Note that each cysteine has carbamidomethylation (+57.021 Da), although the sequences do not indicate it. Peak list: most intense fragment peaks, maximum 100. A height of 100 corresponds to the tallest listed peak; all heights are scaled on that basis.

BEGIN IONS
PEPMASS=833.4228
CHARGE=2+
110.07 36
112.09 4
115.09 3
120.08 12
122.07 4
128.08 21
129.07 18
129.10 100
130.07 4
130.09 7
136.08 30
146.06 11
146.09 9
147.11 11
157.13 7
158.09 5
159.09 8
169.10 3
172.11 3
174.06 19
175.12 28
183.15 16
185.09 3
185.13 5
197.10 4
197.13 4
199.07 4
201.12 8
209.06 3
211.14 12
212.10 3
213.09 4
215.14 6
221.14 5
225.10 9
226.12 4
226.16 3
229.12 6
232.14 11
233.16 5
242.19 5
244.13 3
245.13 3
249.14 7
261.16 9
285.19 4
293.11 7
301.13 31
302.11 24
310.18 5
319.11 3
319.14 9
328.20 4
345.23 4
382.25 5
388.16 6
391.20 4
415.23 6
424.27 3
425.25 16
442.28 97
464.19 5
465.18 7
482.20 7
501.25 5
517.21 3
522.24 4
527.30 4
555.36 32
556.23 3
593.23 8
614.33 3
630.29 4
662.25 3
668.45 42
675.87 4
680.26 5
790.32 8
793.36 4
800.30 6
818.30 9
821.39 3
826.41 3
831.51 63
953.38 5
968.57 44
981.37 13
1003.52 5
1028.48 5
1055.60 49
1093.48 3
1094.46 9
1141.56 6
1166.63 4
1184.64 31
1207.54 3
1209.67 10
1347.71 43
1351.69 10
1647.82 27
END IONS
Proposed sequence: QW(kyn)YESHYLLPLGR (prob. 90%)
Chemical formula: C78H112N20O21
Mass error: -0.0 ppm
Share of listed intensity explained: 62%
Cleavages seen: 11 of 12
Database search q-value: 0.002
Measured neutral mass: 1664.831 Da
Order not fixed by the main ion series: Q1-W2
Ion assignments: immonium H at 110.07 | immonium R-NH3 at 112.09 | immonium Y at 136.08 | y1-NH3 at 158.09 | immonium W at 159.09 | y1 at 175.12 | LP-CO internal at 183.15 | SH-CO internal at 197.10 | LP internal at 211.14 | SH internal at 225.10 | y2 at 232.14 | YE internal at 293.11 | b2-H2O at 301.13 | b2-NH3 at 302.11 | b2 at 319.14 | y3-NH3 at 328.20 | y3 at 345.23 | SHY internal at 388.16 | y4-H2O at 424.27 | y4-NH3 at 425.25 | y4 at 442.28 | b3-H2O at 464.19 | b3-NH3 at 465.18 | b3 at 482.20 | SHYL internal at 501.25 | YESH internal at 517.21 | HYLL internal at 527.30 | y5 at 555.36 | b4-H2O at 593.23 | y6 at 668.45 | b5-H2O at 680.26 | b6-NH3 at 818.30 | y7 at 831.51 | y8 at 968.57 | b7-NH3 at 981.37 | y9 at 1055.60 | b8-H2O at 1093.48 | b8-NH3 at 1094.46 | y10-H2O at 1166.63 | y10 at 1184.64 | b9-NH3 at 1207.54 | y11 at 1347.71

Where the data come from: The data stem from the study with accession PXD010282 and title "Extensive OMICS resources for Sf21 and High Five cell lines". Species listed for the study: Spodoptera frugiperda and Trichoplusia ni. Experimental condition: strain: Sf21; material: cells; extract: tryptic peptides, high pH reversed-phase prefractionated; method: MaxQuant Andromeda peak list, HCD FTMS. Protein digestion was performed with trypsin. Peaks come from MaxQuant's processed lists, in which most multiply charged fragments are given as 1+.